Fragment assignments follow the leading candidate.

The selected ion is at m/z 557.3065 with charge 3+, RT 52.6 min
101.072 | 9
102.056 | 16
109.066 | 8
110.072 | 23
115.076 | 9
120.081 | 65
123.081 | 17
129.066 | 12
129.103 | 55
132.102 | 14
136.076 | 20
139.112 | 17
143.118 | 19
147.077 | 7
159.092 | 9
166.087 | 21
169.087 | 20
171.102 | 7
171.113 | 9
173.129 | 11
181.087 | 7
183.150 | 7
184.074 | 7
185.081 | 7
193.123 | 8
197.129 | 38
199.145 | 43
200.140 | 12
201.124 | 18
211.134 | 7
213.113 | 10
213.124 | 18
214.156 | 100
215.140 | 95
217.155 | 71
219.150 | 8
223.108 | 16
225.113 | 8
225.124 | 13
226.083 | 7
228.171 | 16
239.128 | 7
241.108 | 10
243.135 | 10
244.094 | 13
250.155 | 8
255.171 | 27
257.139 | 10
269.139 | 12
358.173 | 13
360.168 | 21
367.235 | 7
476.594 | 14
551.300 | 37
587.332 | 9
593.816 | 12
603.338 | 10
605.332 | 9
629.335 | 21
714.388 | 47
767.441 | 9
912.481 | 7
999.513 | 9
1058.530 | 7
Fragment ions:
y1 +F	166.09
y2 +G	223.11
y3 +H	360.17
y5 +KV	587.33
y9	1058.53
y10++ +K	593.82
y11++ +A	629.34
y13++ +GL	714.39
y13+++	476.59
b2 +EI	243.14
b2-H2O	225.12
a1	102.06
a2	215.14
p-H2O+++	551.30
immonium Q	101.07
immonium H	110.07
immonium F	120.08
Rank 1: EIGLAKDDQLKVHGF
Reliability: secure, 99%
PTMs: none
Elemental formula: C75H120N20O23
Theoretical neutral mass: 1668.8835 Da
Error: +8.5 ppm
Species: Mus musculus
Precursor neutral mass: 1668.898 Da
Residues whose order the peaks leave open: E1-I2, G3-L4, D7-L10, K11-V12

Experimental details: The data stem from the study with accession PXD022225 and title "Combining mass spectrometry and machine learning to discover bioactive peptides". The sample comes from Mus musculus. Recorded for this sample: material: brain; strain: C57BL/KS; genotype: Lepr db/+; health: lean control; time: age 15 weeks. The peptides under study were measured in the absence of a protease digestion step. Ion dissociation was performed by HCD.